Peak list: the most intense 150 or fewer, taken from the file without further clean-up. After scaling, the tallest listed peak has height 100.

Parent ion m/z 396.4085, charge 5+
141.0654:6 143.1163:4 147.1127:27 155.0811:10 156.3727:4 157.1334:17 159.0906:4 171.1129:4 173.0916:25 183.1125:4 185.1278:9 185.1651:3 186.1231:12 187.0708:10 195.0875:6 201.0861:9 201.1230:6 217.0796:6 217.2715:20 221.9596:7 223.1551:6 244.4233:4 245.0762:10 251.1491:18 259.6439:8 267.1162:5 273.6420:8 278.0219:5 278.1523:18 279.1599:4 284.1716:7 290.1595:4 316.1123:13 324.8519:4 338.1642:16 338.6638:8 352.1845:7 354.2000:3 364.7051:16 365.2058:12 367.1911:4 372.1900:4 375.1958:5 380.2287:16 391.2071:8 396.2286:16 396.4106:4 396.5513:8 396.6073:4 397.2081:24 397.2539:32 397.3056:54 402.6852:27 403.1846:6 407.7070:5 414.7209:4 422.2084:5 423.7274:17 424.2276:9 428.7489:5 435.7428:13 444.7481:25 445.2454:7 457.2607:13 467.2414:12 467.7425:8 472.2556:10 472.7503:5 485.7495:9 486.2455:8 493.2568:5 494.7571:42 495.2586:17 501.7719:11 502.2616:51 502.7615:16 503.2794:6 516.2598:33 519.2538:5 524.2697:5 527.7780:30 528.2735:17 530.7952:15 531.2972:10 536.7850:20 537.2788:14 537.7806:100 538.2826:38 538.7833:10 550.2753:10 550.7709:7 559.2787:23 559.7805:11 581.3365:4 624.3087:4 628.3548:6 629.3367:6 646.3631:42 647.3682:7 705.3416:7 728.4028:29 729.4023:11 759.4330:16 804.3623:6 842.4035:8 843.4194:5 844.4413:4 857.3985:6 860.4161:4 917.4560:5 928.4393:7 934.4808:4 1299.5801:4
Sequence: HGLTHEELKSPREPGYK [90%]
Modifications: none; Formula: C87H136N26O27; Monoisotopic mass: 1977.0068 Da; Mass error: -0.4 ppm; Explained intensity: 14%; Backbone bonds with an ion: 9 of 16; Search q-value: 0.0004; From protein: Thyroid hormone receptor-associated protein 3 (Thrap3, Q569Z6); Position in protein: 686-702; Taxon: Mus musculus; Residues whose order the peaks leave open: H1-G2, L3-H5, R12-Y16
Matched peaks: 402.69 b7^2, 147.11 y1, 423.73 y7^2, 495.26 parent^4, 338.16 b6^2, 467.24 y8^2, 424.23 y7^2 isotope, 273.64 b5^2, 467.74 y8^2 isotope, 391.21 b4-H2O, 338.66 b6^2 isotope, 804.36 b7, 195.09 b2, 403.18 b7^2 isotope, 375.20 y6^2, 917.46 b8, 396.61 parent^5 isotope, 290.16 b3-H2O, 414.72 y7-H2O^2, 396.41 parent^5

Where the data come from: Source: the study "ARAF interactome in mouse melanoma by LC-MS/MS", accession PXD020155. The sample under study is from Mus musculus. Recorded for this sample: strain: NRAS-mutated mouse melanoma cells; material: cultured melanoma cells; medium: HAM F-12 with 10% fetal bovine serum; extract: anti-ARAF immunoprecipitation, on-bead tryptic digest. The proteins were cleaved with trypsin. The measurements used Q Exactive HF-X as the mass spectrometer and HCD for fragmentation.